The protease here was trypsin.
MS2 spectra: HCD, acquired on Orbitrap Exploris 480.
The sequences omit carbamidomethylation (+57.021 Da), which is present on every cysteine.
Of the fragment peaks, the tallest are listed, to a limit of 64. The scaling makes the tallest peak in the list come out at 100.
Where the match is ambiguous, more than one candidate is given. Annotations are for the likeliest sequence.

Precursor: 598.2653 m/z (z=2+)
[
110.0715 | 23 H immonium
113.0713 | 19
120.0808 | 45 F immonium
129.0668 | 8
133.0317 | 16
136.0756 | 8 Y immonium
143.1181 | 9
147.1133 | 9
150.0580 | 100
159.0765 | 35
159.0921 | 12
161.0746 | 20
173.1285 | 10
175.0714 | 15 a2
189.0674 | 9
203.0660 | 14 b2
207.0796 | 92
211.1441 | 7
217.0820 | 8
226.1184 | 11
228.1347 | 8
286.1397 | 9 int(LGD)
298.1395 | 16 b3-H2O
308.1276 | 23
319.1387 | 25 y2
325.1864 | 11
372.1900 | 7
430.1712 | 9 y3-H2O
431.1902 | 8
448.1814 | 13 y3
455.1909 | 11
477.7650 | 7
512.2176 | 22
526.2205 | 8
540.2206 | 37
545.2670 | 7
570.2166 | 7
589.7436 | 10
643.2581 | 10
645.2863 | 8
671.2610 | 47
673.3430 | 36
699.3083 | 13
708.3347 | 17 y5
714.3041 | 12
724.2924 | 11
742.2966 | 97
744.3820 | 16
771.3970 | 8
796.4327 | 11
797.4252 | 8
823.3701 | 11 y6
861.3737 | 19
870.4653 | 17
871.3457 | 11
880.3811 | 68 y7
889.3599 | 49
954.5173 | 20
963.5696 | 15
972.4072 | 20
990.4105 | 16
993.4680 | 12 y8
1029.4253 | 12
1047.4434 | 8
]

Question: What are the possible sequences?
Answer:
1) DSLGDFIEHY - 0.99

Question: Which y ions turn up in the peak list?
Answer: y2, y3, y5, y6, y7 and y8.

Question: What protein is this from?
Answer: Transcriptional regulator protein Pur-beta (PURB, Q96QR8), residues 85 to 94.